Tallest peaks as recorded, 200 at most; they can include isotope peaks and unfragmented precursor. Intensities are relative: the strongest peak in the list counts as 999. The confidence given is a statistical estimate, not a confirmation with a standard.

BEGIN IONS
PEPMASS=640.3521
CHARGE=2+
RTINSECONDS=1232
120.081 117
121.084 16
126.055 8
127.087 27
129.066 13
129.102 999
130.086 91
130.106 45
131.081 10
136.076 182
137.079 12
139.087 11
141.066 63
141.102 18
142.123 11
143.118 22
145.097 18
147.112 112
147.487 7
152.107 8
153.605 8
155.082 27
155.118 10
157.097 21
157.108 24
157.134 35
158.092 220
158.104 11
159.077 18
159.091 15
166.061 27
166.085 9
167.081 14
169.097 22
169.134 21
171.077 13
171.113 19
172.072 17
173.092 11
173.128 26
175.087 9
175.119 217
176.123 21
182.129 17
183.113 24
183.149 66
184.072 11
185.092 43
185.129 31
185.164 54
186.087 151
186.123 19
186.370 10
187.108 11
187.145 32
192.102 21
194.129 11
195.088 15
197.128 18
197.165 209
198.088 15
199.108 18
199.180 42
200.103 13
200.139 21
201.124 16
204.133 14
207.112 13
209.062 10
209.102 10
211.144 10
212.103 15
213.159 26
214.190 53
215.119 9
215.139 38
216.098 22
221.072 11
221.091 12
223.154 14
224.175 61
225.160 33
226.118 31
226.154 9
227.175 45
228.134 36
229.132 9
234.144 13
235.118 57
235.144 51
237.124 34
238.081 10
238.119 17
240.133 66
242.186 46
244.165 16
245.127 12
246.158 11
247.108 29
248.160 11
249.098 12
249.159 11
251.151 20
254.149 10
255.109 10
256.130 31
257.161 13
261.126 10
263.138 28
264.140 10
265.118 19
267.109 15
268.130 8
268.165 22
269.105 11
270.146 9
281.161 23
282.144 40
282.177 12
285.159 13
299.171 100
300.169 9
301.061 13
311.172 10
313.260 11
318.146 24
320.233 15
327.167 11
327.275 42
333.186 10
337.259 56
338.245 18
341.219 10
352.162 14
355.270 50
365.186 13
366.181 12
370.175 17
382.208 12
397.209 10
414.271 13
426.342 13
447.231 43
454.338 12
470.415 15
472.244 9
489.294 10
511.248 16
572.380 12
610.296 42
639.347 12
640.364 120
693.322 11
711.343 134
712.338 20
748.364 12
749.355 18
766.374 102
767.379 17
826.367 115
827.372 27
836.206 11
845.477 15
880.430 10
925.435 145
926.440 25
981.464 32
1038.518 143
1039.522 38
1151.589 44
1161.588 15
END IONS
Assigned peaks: 136.076 imm Y, 137.079 imm Y 13C, 157.108 y1-18, 158.092 y1-17, 175.119 y1, 176.123 y1 13C, 198.088 int. GSA-18, 214.190 a2, 216.098 int. GSA, 224.175 b2-18, 225.160 b2-17, 229.132 y2-17, 242.186 b2, 246.158 y2, 327.275 a3, 333.186 y3, 337.259 b3-18, 338.245 b3-17, 355.270 b3, 426.342 a4, 447.231 y5, 454.338 b4, 511.248 y10-17^2, 610.296 y6, 711.343 y7, 826.367 y8, 827.372 y8 13C, 925.435 y9, 926.440 y9 13C, 1038.518 y10, 1039.522 y10 13C
Plausible peptides: {"KIIVDTYGGSAR": "99%"}
Formula: C56H94N16O18; Matched intensity: 29%; Bonds covered: 9 of 11; Protein match: S-adenosylmethionine synthase (metK, R4Z240); Protein positions: 259-270; Precursor neutral mass: 1278.690 Da; Order not shown by the fragments: K1-I2

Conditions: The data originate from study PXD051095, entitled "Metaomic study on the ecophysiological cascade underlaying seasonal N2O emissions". Sample details: organism: wastewater treatment plant microbial community; extract: total protein, tryptic peptides. Digestion protease: trypsin. The instrument was Q Exactive Plus, and the fragmentation method was HCD.